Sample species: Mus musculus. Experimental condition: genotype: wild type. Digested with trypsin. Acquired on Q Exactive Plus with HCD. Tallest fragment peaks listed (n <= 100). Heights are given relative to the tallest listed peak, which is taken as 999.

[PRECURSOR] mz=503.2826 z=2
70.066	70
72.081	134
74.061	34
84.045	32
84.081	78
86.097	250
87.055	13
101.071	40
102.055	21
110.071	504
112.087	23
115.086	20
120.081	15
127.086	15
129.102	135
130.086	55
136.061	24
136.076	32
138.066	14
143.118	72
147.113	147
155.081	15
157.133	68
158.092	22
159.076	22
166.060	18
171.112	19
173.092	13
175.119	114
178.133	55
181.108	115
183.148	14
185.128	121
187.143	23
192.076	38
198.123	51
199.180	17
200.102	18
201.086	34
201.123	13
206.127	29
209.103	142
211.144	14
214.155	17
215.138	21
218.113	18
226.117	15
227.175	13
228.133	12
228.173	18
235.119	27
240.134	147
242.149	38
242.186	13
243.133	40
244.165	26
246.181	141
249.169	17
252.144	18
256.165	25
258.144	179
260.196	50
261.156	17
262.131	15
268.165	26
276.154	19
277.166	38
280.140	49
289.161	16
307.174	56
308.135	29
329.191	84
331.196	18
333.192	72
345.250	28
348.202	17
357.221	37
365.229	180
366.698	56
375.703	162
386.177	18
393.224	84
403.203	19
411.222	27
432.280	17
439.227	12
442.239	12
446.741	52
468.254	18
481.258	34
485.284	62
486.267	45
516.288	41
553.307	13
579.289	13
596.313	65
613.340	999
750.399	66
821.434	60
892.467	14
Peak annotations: y(1) (175.119), y(2) (289.161), y(3) (403.203), y(4) (516.288), y(5) (613.340), y(5)^2 (307.174), y(6) (750.399), y(6)^2 (375.703), y(7) (821.434), y(7)^2 (411.222), y(8) (892.467), y(8)^2 (446.741), b(2) (185.128), b(3) (256.165), b(4) (393.224), y(1)-NH3 (158.092), y(3)-NH3 (386.177), y(5)-NH3 (596.313), a(2) (157.133), a(3) (228.173), a(4) (365.229), internal-AH-CO (181.108), internal-PL-CO (183.148), internal-AH (209.103), internal-PL (211.144), internal-LN (228.133), internal-HP (235.119), internal-AAH (280.140), internal-HPL (348.202), internal-PLNN (439.227), imm. P (70.066), imm. L/I (86.097), imm. N (87.055), imm. H (110.071), imm. R-NH3 (112.087)
Suggested sequence: LAAHPLNNR, probability 0.99
Molecular formula: C43H72N16O12 | Calculated monoisotopic mass: 1004.5516 Da | Error: -0.9 ppm | Cleavages seen: 8 of 8 | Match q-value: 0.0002 | Protein: DmX-like protein 2 (Dmxl2, Q8BPN8) | Position in protein: 2366-2374 | Measured neutral mass: 1004.551 Da